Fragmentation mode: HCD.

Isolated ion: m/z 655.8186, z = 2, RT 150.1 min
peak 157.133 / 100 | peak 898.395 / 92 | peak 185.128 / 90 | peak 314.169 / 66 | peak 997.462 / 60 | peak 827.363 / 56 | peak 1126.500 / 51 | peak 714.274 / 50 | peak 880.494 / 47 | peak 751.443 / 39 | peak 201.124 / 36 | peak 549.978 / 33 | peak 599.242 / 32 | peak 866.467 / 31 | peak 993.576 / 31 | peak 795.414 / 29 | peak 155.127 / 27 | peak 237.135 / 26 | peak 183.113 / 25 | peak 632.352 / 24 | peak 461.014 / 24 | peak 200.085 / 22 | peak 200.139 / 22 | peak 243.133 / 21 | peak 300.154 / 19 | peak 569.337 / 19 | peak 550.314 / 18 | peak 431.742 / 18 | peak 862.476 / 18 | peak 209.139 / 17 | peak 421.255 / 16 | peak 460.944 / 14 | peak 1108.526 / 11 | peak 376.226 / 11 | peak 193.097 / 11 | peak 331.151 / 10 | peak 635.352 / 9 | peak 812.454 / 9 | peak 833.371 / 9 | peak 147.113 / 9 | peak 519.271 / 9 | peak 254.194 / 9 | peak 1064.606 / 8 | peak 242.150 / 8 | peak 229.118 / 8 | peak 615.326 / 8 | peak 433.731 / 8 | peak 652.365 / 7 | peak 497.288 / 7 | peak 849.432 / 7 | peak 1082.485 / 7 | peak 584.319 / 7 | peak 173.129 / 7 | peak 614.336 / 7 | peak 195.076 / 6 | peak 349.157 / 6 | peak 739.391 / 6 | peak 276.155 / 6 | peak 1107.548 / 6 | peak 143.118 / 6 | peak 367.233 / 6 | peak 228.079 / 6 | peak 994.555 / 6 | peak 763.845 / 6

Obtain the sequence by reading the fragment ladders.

Precursor m/z 655.8186, charge 2+, neutral mass 1309.623 Da.

In the y series, reading runs from the C-terminus and begins at water plus a proton (19.018):
y1 147.113: +128.095 = K
y2 276.155: +129.042 = E
y4 599.242: +323.087 = a mass that would fit C(+57.02) + Y
y5 714.274: +115.032 = D
y6 827.363: +113.089 = L/I
y7 898.395: +71.032 = A
y8 997.462: +99.067 = V
y9 1126.500: +129.038 = E
Taking the last y ion from MH+ leaves 184.13 = a mass that would fit A + L/I

b fragments, read from the N-terminus, starting with one proton (1.007):
b2 185.128: +184.121 = a mass that would fit A + L/I
b3 314.169: +129.041 = E

Combined: [184.121]EVALD[323.087]EK. These steps give only the mass of each gap. I and L are not distinguished.

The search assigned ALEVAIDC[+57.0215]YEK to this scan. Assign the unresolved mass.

184.121 = AL (calculated 184.121)
323.087 = C[+57.0215]Y (calculated 323.094)
Total: 1309.622 Da calculated, 1309.623 Da from the precursor.

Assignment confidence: 99%
Fragment assignments: 147.113 [y1]; 276.155 [y2]; 599.242 [y4]; 714.274 [y5]; 827.363 [y6]; 898.395 [y7]; 997.462 [y8]; 1126.500 [y9]; 185.128 [b2]; 314.169 [b3]; 157.133 [a2]; 201.124 [internal EV-CO]; 229.118 [internal EV]; 243.133 [internal LE]; 300.154 [internal EVA]